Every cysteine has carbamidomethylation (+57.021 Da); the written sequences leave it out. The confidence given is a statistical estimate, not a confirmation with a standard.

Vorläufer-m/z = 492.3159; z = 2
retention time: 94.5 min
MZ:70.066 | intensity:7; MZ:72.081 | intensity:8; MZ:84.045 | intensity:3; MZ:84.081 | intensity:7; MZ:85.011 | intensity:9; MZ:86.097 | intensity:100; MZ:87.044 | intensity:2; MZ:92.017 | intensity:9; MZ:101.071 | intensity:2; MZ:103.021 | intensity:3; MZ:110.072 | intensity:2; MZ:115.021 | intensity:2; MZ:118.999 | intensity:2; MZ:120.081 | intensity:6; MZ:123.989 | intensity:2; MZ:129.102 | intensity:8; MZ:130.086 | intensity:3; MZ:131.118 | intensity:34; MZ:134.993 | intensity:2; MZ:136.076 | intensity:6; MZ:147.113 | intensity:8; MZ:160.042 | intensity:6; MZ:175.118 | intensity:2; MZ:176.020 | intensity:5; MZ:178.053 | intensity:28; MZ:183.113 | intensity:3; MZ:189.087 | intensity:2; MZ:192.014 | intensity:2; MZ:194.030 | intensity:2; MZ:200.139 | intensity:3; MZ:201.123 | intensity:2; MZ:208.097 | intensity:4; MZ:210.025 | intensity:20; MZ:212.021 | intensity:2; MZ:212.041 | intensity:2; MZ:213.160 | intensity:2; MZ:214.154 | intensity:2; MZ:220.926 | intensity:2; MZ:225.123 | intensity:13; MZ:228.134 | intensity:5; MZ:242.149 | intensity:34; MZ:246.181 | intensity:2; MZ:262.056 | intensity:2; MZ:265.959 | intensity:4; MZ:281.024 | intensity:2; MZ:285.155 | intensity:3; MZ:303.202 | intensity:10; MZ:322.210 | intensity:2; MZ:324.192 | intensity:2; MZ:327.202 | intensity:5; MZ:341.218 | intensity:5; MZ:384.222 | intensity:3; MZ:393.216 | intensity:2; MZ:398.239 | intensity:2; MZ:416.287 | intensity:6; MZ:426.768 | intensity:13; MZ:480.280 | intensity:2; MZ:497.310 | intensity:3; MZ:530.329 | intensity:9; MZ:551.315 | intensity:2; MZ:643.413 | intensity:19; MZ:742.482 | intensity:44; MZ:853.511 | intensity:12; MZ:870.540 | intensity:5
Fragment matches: 147.113 = y1; 246.181 = y2; 303.202 = y3; 416.287 = y4; 530.329 = y5; 643.413 = y6; 322.210 = y6^2; 742.482 = y7; 870.540 = y8; 242.149 = b2; 341.218 = b3; 129.102 = y1-H2O; 130.086 = y1-NH3; 853.511 = y8-NH3; 225.123 = b2-NH3; 324.192 = b3-NH3; 551.315 = b5-NH3; 214.154 = a2; 200.139 = int(QV-CO); 213.160 = int(VL); 228.134 = int(QV); 285.155 = int(NLG); 327.202 = int(VLN); 384.222 = int(NLGV); 398.239 = int(LNLG); 72.081 = imm V; 84.045 = imm Q-NH3; 84.081 = imm K-NH3; 86.097 = imm L/I; 101.071 = imm Q
Best match: LQVLNLGVK (confident, 99%)
Mods: none; Formula: C45H82N12O12; Calculated monoisotopic mass: 982.6175 Da; Mass error: -0.3 ppm; Matched intensity: 63%; Measured neutral mass: 982.617 Da; Order not shown by the fragments: none

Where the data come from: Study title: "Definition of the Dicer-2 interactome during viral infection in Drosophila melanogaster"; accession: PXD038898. Material from Drosophila melanogaster was analysed. Whole flies lysed, anti-GFP immunoprecipitation (uMACS), methanol/ammonium acetate precipitation, reduction-alkylation, trypsin digestion; nanoLC C18 reversed-phase, Q Exactive Plus, positive mode DDA, HCD; spectral counting. Sample details: material: whole adult flies; extract: anti-GFP immunoprecipitate. The digesting enzyme was trypsin.